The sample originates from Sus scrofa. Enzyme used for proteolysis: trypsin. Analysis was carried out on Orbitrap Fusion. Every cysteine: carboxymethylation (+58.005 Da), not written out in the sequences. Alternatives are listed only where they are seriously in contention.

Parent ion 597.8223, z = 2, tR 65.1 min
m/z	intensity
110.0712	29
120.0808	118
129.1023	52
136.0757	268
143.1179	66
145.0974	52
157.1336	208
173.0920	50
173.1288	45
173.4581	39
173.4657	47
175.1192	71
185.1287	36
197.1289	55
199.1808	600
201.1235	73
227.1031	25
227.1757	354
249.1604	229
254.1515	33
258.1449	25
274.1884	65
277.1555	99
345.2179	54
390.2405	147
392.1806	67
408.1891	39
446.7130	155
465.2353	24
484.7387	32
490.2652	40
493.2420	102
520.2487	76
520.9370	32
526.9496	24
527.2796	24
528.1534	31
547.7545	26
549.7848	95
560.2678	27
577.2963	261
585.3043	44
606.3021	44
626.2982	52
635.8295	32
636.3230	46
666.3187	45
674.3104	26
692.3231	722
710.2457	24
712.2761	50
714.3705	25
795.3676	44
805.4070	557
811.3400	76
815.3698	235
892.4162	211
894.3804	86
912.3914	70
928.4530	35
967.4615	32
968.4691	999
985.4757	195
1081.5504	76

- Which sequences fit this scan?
  LLYLDSSEVR - 0.99

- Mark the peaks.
  175.1192 [y1], 274.1884 [y2], 490.2652 [y4], 577.2963 [y5], 692.3231 [y6], 805.4070 [y7], 968.4691 [y8], 484.7387 [y8++], 1081.5504 [y9], 227.1757 [b2], 390.2405 [b3], 560.2678 [y5-NH3], 674.3104 [y6-H2O], 199.1808 [a2], 249.1604 [internal-LY-CO], 277.1555 [internal-LY], 392.1806 [internal-YLD], 136.0757 [Y immonium]

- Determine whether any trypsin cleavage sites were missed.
  Zero missed sites.